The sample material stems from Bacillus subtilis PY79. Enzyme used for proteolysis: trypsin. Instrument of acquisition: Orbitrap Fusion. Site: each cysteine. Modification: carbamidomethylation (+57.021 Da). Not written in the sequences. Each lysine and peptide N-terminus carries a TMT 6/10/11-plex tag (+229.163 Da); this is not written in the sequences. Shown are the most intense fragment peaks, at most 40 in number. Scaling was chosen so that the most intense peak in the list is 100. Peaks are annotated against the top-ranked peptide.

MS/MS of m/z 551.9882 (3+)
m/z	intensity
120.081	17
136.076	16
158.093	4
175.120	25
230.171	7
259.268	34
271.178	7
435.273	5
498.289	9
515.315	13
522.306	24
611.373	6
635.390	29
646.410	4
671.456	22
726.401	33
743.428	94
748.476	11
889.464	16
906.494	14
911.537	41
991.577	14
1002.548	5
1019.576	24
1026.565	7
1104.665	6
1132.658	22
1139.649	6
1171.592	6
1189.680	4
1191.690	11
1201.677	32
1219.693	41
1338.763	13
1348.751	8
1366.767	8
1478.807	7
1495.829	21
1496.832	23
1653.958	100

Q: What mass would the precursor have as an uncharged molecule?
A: 1652.943 Da; that is (m/z − 1.00728) times 3.

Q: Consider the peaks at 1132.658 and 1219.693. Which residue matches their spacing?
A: Delta = 87.035; match: serine (S) (residue mass 87.032).

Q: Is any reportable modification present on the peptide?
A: None to report.

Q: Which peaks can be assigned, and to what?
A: y1 +R (175.120), y3 +FI (435.273), y4 +S (522.306), y5 +L (635.390), y6 +L (748.476), y7 +Y (911.537), y8 +D (1026.565), y9 +L (1139.649), b2 +ER (515.315), b4 +LD (743.428), b5 +Y (906.494), b6 +L (1019.576), b7 +L (1132.658), b8 +S (1219.693), b9 +F (1366.767), y1-NH3 (158.093), y2-NH3 (271.178), b2-NH3 (498.289), b3-NH3 (611.373), b4-NH3 (726.401), b5-NH3 (889.464), b6-NH3 (1002.548), b8-H2O (1201.677), b9-H2O (1348.751), a6 (991.577), a7 (1104.665), a8 (1191.690), a9 (1338.763), precursor (1653.958), F immonium (120.081), Y immonium (136.076), cleaved tag (230.171)

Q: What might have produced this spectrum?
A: {"ERLDYLLSFIR": "confident"}

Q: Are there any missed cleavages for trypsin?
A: Cleavage did not occur after R2; the total is 1.

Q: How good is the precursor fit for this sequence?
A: A theoretical m/z of 551.9890 puts the error at -1.5 ppm.

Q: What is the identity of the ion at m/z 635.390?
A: The peak at m/z 635.390 is y5: the last 5 residues (LSFIR), charge 1+.

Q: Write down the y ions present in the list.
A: y1, y3, y4, y5, y6, y7, y8 and y9.